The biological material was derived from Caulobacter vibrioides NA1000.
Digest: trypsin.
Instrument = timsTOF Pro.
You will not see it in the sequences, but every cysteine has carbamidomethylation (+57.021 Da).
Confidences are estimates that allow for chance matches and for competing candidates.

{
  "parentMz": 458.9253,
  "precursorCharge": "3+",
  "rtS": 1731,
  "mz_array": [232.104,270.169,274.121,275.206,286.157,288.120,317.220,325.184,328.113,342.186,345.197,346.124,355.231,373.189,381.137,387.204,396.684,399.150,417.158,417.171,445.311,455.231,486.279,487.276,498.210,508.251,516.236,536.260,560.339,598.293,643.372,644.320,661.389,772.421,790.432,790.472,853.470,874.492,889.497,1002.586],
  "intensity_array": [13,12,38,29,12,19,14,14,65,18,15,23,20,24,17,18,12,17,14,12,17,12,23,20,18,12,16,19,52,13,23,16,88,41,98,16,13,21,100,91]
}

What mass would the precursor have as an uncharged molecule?
1373.754 Da, the result of (m/z minus 1.00728) times 3.

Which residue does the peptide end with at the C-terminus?
K (lysine).

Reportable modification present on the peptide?
No, there is none to report.

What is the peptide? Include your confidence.
1. MAAVLVETDAVKK: 99%

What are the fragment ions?
274.121 (b3), 275.206 (y2), 288.120 (internal TDA), 328.113 (internal ETD-H2O), 345.197 (a4), 346.124 (internal ETD), 355.231 (internal AAVL), 373.189 (b4), 387.204 (y7-NH3++), 417.158 (internal ETDA), 445.311 (y4), 486.279 (b5), 560.339 (y5), 643.372 (y6-H2O), 661.389 (y6), 772.421 (y7-H2O), 790.432 (y7), 889.497 (y8), 1002.586 (y9)